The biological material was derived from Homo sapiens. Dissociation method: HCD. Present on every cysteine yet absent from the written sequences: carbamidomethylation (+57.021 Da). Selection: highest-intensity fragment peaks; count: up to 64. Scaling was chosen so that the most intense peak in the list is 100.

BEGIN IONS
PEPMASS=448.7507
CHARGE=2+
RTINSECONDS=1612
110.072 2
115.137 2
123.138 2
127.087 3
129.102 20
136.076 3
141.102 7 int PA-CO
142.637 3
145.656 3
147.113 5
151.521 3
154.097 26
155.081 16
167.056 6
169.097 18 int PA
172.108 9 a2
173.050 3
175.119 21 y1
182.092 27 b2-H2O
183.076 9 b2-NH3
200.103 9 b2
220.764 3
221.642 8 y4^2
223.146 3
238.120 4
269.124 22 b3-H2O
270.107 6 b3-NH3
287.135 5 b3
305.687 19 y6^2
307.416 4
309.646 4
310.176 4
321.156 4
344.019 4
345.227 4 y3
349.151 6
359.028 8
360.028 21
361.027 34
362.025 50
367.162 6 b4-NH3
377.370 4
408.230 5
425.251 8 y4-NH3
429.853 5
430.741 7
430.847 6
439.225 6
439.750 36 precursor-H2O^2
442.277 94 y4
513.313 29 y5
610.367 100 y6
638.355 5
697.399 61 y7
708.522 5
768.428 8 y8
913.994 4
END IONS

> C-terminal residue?
Arginine, written R.

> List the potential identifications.
QASPAPAVR, probability 99%